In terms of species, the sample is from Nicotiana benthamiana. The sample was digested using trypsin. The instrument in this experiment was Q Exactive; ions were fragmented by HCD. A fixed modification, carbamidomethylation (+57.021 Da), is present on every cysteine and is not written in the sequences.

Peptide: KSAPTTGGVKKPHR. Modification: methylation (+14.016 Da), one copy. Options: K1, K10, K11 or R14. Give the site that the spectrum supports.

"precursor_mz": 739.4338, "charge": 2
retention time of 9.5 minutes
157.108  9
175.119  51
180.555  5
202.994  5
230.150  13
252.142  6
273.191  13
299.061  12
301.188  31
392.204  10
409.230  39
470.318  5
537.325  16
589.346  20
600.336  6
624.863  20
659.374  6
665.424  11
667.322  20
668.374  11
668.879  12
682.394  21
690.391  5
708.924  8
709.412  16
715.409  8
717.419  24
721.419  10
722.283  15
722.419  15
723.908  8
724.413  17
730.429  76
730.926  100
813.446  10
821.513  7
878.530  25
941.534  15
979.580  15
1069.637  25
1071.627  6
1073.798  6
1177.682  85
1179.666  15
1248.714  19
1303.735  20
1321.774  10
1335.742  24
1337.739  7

A modification at K1 accounts for b3 at 301.188, y8 at 878.530 and y11 at 1177.682, whereas one at K10 does not. The signal assigned to b3 at 301.188, y8 at 878.530 and y11 at 1177.682 is compatible with K1 and not with K11. K1 fits y1 at 175.119, y3 at 409.230 and y11 at 1177.682; the alternative, R14, fails to. The modification is placed on K1, which gives K[Methyl]SAPTTGGVKKPHR.

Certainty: 90%
Fragment ions: 175.12 y1, 409.23 y3, 537.33 y4, 665.42 y5, 821.51 y7, 878.53 y8, 979.58 y9, 1177.68 y11, 589.35 y11^2, 1248.71 y12, 624.86 y12^2, 1335.74 y13, 668.37 y13^2, 230.15 b2, 301.19 b3, 600.34 b6, 813.45 b9, 941.53 b10, 1069.64 b11, 1303.74 b13, 157.11 y1-18, 392.20 y3-17, 659.37 y13-18^2, 273.19 a3, 730.43 parent-18^2, 730.93 parent-17^2, 668.88 y13^2+i